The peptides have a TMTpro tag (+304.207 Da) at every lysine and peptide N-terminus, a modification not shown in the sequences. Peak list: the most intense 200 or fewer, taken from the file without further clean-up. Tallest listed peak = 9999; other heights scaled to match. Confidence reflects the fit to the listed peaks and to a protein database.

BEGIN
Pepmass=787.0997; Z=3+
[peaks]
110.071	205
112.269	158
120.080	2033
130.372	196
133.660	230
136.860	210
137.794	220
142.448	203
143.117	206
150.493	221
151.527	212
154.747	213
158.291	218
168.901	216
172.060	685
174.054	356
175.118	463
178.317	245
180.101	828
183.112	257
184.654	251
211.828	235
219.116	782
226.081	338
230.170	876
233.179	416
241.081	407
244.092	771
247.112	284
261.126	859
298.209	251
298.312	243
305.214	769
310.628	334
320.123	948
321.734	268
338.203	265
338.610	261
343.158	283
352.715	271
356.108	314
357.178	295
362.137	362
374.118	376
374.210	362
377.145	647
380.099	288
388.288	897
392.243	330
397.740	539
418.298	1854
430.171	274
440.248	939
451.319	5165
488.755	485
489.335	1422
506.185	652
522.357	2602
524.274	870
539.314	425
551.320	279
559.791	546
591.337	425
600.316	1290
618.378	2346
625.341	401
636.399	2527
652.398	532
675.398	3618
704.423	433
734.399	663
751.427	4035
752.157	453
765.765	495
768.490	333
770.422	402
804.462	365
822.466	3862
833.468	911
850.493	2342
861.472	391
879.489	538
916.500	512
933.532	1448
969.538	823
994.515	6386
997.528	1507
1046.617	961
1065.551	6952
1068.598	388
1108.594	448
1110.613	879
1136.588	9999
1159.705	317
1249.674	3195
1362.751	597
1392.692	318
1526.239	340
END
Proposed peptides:
1) IAEGFGDAALIM[Oxidation]VDNAK, near certain
Precursor error: +0.9 ppm; Bond coverage: 16 of 16
Peak labels:
m/z 451.319: y1+
m/z 522.357: y2+
m/z 636.399: y3+
m/z 751.427: y4+
m/z 850.493: y5+
m/z 997.528: y6+
m/z 1110.613: y7+
m/z 418.298: b1+
m/z 489.335: b2+
m/z 618.378: b3+
m/z 675.398: b4+
m/z 822.466: b5+
m/z 879.489: b6+
m/z 994.515: b7+
m/z 1065.551: b8+
m/z 1136.588: b9+
m/z 1249.674: b10+
m/z 1362.751: b11+
m/z 734.399: y4-NH3+
m/z 833.468: y5-NH3+
m/z 933.532: y6-CH4SO+
m/z 1046.617: y7-CH4SO+
m/z 1159.705: y8-CH4SO+
m/z 804.462: b5-H2O+
m/z 861.472: b6-H2O+
m/z 1108.594: a9+
m/z 765.765: p-CH4SO+++
m/z 219.116: int. M[Oxidation]V-CO
m/z 244.092: int. GDA
m/z 247.112: int. M[Oxidation]V
m/z 261.126: int. IM[Oxidation]
m/z 298.209: int. ALI
m/z 320.123: int. FGD
m/z 362.137: int. M[Oxidation]VD
m/z 374.210: int. LIM[Oxidation]
m/z 377.145: int. GFGD
m/z 120.080: imm F
m/z 305.214: cleaved tag

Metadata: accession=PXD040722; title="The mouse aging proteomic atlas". The sample is from Mus musculus. Conditions of this sample: strain: C57BL/6J; genotype: wild type; mixed in run: ages 6, 15, 24 and 30 months. Cleavage enzyme: trypsin. Measured on Orbitrap Fusion Lumos.